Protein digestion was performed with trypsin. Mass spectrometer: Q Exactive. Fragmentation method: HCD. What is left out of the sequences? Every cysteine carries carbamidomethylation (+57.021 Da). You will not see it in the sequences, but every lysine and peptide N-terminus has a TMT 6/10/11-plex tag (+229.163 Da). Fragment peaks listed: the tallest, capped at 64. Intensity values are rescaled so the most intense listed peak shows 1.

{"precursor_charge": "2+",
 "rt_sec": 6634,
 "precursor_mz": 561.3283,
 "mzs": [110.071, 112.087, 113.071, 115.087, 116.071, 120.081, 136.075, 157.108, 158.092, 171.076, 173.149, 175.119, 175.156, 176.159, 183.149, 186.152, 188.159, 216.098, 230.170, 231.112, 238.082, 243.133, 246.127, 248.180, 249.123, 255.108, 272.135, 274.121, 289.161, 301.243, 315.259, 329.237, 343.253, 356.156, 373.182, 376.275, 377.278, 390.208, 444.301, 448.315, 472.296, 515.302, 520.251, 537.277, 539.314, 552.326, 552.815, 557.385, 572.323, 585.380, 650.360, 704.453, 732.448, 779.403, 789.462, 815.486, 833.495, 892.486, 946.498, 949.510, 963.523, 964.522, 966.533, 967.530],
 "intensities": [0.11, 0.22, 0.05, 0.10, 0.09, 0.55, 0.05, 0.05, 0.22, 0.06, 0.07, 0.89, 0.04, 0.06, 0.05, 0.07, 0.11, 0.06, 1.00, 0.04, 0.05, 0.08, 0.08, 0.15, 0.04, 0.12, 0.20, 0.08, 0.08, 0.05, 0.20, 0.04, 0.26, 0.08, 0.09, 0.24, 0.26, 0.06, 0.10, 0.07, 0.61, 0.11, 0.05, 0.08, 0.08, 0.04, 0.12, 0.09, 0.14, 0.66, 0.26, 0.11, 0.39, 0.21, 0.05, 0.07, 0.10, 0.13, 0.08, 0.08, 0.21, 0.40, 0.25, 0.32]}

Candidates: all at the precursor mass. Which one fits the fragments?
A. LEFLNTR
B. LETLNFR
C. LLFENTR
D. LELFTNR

Answer: D
Matched b and y ion counts: 7 for A, 6 for B, 5 for C and 11 for D.

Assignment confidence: near certain
Peak annotations:
imm. R-NH3: 112.087
imm. F: 120.081
y1-H2O: 157.108
y1-NH3: 158.092
y1: 175.119
int. TN: 216.098
whole tag: 230.170
int. FT-H2O: 231.112
int. EL: 243.133
int. FT: 249.123
y2-NH3: 272.135
y2: 289.161
a1: 315.259
b1: 343.253
y3-NH3: 373.182
y3: 390.208
a2: 444.301
b2: 472.296
y4-NH3: 520.251
y4: 537.277
parent-H2O^2: 552.326
parent-NH3^2: 552.815
a3: 557.385
b3: 585.380
y5: 650.360
a4: 704.453
b4: 732.448
y6: 779.403
b5-H2O: 815.486
b5: 833.495